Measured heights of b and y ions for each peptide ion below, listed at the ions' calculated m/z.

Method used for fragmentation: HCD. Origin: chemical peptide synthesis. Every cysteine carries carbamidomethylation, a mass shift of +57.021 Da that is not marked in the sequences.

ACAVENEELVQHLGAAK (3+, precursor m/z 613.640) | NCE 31
147.113	14	y1
218.150	16	y2
232.075	100	b2
289.187	7	y3
298.679	2	y6++
303.112	58	b3
346.208	35	y4
362.709	1	y7++
402.181	6	b4
412.243	5	y8++
459.293	22	y5
468.785	6	y9++
531.223	1	b5
533.306	6	y10++
596.352	33	y6
597.828	6	y11++
645.266	1	b6
654.849	20	y12++
719.370	32	y13++
724.410	34	y7
768.904	21	y14++
804.423	26	y15++
823.478	34	y8
884.438	3	y16++
903.351	1	b8
936.562	21	y9
1016.435	1	b9
1065.605	15	y10
1194.648	7	y11
1308.691	7	y12
1437.733	4	y13

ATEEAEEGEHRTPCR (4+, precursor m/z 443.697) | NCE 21
173.092	46	b2
338.163	13	y8+++
413.709	12	y6++
447.870	37	y11+++
490.885	31	y12+++
506.741	23	y8++
533.250	10	y4
533.899	100	y13+++
567.581	58	y14+++
571.262	35	y9++
635.783	17	y10++
671.302	41	y11++
735.823	24	y12++

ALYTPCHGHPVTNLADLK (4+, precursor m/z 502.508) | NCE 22
147.113	1	y1
185.128	19	b2
260.197	10	y2
280.176	1	y5++
348.192	1	b3
387.721	1	y7++
411.866	1	b11+++
446.261	2	y4
449.239	1	b4
483.563	1	b13+++
485.782	7	y9++
519.235	1	b9++
520.265	41	y14+++
521.258	1	b14+++
553.947	15	y15+++
559.345	1	y5
582.822	1	y11++
608.302	100	y16+++
617.295	1	b11++
645.996	9	y17+++
651.352	2	y12++
673.388	1	y6
724.841	5	b13++
731.367	1	y13++
774.436	5	y7
779.893	44	y14++
781.383	2	b14++
830.417	3	y15++
970.557	1	y9

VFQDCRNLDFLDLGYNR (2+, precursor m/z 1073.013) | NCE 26
175.119	6	y1
289.162	2	y2
509.247	5	y4
622.331	91	y5
737.358	5	y6
748.386	3	y12++
806.361	4	b6
828.402	100	y13++
847.404	2	b14++
850.442	3	y7
885.915	4	y14++
920.404	1	b7
997.510	55	y8
1023.479	1	y16++
1033.488	4	b8
1112.537	3	y9
1148.515	56	b9
1225.621	2	y10
1339.664	5	y11
1408.668	5	b11
1523.695	54	b12
1636.779	3	b13
1970.906	3	b16

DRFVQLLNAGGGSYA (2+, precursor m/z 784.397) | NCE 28
253.118	73	y2
272.135	7	b2
340.150	7	y3
397.172	5	y4
419.204	6	b3
454.193	7	y5
493.775	9	b8++
511.215	29	y6
518.272	40	b4
529.293	21	b9++
557.804	10	b10++
582.252	23	y7
586.315	10	b11++
614.825	12	b12++
646.331	45	b5
658.341	12	b13++
696.295	26	y8
739.873	5	b14++
759.415	65	b6
809.379	13	y9
872.499	100	b7
922.463	7	y10
986.542	56	b8
1050.521	7	y11
1057.579	69	b9
1114.600	28	b10
1171.622	20	b11
1228.643	23	b12
1315.675	60	b13

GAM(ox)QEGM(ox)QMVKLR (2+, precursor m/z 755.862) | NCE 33
129.066	18	b2
175.119	78	y1
276.101	79	b3
288.203	62	y2
404.160	20	b4
416.298	100	y3
489.765	10	y8++
515.366	32	y4
533.202	16	b5
554.286	9	y9++
618.315	22	y10++
646.407	39	y5
727.352	13	y12++
774.465	41	y6
921.501	15	y7
978.522	100	y8
1095.427	8	b10
1107.565	76	y9
1235.624	39	y10